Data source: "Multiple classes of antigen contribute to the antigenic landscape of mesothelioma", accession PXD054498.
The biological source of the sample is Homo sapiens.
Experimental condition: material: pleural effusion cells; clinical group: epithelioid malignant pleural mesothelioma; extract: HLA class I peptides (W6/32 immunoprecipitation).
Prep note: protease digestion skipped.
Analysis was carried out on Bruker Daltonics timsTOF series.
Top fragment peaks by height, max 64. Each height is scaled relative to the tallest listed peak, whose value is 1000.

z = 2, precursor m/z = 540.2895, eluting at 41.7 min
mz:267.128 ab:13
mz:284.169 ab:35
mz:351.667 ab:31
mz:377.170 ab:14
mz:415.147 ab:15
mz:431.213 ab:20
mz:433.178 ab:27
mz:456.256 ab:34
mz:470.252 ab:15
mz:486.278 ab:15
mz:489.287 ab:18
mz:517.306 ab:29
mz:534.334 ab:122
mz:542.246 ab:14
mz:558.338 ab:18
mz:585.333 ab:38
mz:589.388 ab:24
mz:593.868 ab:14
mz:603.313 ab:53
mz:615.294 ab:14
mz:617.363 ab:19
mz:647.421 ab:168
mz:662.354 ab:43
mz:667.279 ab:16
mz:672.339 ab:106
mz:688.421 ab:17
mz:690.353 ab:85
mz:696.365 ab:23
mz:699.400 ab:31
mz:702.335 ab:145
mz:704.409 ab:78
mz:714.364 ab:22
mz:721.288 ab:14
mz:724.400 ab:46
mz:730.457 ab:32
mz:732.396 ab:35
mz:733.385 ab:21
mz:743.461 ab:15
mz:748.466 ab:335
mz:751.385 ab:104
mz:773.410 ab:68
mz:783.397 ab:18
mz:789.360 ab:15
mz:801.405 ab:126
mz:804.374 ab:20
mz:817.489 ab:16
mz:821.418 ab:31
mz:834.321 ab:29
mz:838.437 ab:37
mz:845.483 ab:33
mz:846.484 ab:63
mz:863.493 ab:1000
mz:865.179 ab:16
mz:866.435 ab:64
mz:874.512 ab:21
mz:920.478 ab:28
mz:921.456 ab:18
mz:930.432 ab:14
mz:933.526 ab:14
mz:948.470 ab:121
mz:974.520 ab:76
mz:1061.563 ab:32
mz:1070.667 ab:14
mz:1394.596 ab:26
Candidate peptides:
#1 SEDTIRVFL [0.99]
Formula: C48H78N12O16
Precursor error: -1.3 ppm
Intensity explained: 62%
Bonds covered: 7 of 8
Protein: Serine/threonine-protein kinase ULK2 (ULK2, Q8IYT8)
Residues: 104-112
Organism: Homo sapiens
Neutral mass: 1078.564 Da
Residues the ladder does not order: S1-E2
Labelled peaks:
b6^2	351.667
b4-18	415.147
y4-17	517.306
y4	534.334
y5	647.421
b6	702.335
y6-18	730.457
y6	748.466
a7	773.410
b7-18	783.397
b7	801.405
y7-18	845.483
y7	863.493
a8	920.478
b8	948.470
y8-18	974.520